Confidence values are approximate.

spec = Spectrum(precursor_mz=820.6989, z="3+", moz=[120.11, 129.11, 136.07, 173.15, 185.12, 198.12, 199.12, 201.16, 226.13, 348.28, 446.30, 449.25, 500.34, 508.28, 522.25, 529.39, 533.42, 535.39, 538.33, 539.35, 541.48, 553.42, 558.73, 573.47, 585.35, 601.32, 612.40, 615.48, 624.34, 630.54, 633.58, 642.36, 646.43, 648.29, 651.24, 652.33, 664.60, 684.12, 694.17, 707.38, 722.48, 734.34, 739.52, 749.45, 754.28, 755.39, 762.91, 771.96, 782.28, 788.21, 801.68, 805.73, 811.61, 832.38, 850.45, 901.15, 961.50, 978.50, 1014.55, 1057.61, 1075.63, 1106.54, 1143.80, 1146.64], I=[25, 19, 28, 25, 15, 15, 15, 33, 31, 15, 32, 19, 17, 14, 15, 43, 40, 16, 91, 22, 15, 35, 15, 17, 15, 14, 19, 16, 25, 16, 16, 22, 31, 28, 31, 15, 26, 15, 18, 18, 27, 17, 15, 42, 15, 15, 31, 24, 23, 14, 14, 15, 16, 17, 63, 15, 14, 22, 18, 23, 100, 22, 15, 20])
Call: SLFTSQPS[Phospho]GEAEAPQTTDSPTTK (low) or SLFTS[Phospho]QPSGEAEAPQTTDSPTTK (very low)
Protein's organism: Homo sapiens; Precursor neutral mass: 2459.075 Da
Peak labels (top candidate):
446.30: y4
533.42: y5
648.29: y6
749.45: y7
850.45: y8
978.50: y9
1075.63: y10
538.33: y10++
1146.64: y11
201.16: b2
348.28: b3
449.25: b4
129.11: y1-H2O
961.50: y9-NH3
646.43: b6-H2O
173.15: a2
508.28: a5
788.21: precursor-H3PO4+++
120.11: Imm-F

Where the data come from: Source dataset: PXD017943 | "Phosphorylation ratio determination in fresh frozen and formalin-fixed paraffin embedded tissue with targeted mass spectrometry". Sample source (organism): Homo sapiens. Recorded for this sample: material: formalin-fixed paraffin-embedded brain tissue; clinical group: glioblastoma multiforme. Mass spectrometer used: Orbitrap Fusion Lumos. The fragment scans are low resolution (about ±0.5 m/z).